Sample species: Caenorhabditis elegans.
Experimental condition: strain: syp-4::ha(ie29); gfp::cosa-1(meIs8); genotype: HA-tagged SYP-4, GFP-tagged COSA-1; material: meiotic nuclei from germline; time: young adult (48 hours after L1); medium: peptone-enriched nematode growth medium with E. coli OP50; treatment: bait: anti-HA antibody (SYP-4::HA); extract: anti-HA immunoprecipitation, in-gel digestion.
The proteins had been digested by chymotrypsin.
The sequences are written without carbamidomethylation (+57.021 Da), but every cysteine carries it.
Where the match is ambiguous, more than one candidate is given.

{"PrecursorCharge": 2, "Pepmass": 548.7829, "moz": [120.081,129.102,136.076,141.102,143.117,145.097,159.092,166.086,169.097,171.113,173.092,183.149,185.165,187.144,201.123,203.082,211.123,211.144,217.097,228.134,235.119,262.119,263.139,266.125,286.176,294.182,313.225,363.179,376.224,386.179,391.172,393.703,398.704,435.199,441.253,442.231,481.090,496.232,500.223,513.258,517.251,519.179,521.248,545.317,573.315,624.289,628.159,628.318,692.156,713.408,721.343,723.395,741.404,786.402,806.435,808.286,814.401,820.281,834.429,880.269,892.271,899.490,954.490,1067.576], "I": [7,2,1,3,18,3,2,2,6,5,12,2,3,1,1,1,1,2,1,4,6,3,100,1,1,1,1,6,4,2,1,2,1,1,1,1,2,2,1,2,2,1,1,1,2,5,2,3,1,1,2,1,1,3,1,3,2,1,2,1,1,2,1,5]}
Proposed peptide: FNPHQPIPF (confident, 99%)
Error: +1.0 ppm
Intensity explained: 55%
Cleavages seen: 6 of 8
Taxon: Caenorhabditis elegans
Observed mass: 1095.551 Da
Specificity: one end was not made by the enzyme
Stretches of unproven order: F1-N2, P3-H4
Assignments:
F immonium 120.081
y1 166.086
internal PI-CO 183.149
internal PI 211.144
internal PH 235.119
b2 262.119
y2 263.139
internal HQ 266.125
internal PHQ 363.179
y3 376.224
b4 496.232
internal PHQPI 573.315
b5 624.289
b6 721.343
a7 806.435
b7 834.429